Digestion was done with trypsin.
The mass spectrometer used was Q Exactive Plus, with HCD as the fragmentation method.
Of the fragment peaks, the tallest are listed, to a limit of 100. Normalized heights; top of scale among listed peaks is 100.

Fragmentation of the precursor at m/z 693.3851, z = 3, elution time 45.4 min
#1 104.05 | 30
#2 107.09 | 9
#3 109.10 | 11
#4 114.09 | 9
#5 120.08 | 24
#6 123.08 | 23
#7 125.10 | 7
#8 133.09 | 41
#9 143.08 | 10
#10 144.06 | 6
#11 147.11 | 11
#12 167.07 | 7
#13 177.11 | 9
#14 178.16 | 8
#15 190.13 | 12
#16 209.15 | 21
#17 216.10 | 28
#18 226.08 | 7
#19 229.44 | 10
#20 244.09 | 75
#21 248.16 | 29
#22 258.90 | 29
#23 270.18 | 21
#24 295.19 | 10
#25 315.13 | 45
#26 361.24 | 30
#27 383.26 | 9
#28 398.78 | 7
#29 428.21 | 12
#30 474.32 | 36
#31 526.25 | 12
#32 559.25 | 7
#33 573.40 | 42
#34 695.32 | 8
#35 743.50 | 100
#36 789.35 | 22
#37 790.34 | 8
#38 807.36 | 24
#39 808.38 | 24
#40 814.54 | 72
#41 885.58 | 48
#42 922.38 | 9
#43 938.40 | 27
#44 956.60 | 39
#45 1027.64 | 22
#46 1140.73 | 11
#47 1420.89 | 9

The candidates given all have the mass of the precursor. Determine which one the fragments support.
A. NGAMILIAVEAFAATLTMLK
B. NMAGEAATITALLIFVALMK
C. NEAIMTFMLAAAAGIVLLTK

C fits best. b and y ions matched to peaks: 1 for A, 1 for B and 17 for C.

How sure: very strong, 99%
Identified fragments:
- y1, 147.11
- y2, 248.16
- y3, 361.24
- y4, 474.32
- y5, 573.40
- y7, 743.50
- y8, 814.54
- y9, 885.58
- y10, 956.60
- y11, 1027.64
- y12, 1140.73
- b2, 244.09
- b3, 315.13
- b4, 428.21
- b5, 559.25
- b7, 807.36
- b8, 938.40
- b2-18, 226.08
- b7-18, 789.35
- b7-17, 790.34
- a2, 216.10
- int AA, 143.08
- int GIV, 270.18
- int GIVL, 383.26
- imm M, 104.05
- imm F, 120.08